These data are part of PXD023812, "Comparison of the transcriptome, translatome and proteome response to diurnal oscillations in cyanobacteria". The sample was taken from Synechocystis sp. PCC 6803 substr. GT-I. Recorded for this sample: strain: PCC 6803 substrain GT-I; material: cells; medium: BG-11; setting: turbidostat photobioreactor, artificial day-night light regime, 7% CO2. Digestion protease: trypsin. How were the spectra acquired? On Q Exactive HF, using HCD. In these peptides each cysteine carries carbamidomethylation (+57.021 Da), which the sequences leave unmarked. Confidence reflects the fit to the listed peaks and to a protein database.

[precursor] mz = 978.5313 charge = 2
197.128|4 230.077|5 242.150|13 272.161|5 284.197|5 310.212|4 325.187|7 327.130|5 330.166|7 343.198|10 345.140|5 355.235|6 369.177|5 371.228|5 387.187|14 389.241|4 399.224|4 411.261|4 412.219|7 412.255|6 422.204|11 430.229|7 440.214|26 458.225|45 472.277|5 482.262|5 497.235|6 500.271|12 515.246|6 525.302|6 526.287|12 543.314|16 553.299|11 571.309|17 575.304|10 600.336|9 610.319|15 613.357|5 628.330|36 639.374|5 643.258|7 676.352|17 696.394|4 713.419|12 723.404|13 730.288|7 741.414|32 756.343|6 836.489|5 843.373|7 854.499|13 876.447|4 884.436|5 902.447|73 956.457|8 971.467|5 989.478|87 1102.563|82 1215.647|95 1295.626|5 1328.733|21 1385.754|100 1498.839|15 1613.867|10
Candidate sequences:
* AGITDIGIIISPETGEEIK - 99%
Mods: none
Chemical formula: C86H146N20O31
Precursor error: +0.9 ppm
Bonds covered: 12 of 18
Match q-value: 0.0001
Source protein: Glucose-1-phosphate thymidylyltransferase (rfbA, Q55689)
Measured neutral mass: 1955.048 Da
Interpreted peaks: b3 242.150 | int GIT 272.161 | int IGI 284.197 | b4-H2O 325.187 | int ITD 330.166 | b4 343.198 | y3-H2O 371.228 | int GITD 387.187 | y3 389.241 | int DIGI 399.224 | int IISP 411.261 | a5 430.229 | b5-H2O 440.214 | b5 458.225 | y4-H2O 500.271 | a6 543.314 | b6-H2O 553.299 | b6 571.309 | y5 575.304 | a7 600.336 | b7-H2O 610.319 | b7 628.330 | int PETGEE 643.258 | y6 676.352 | a8 713.419 | b8-H2O 723.404 | b8 741.414 | b9-H2O 836.489 | b9 854.499 | y8-H2O 884.436 | y8 902.447 | y9-H2O 971.467 | y9 989.478 | y10 1102.563 | y11 1215.647 | y12 1328.733 | y13 1385.754 | y14 1498.839 | y15 1613.867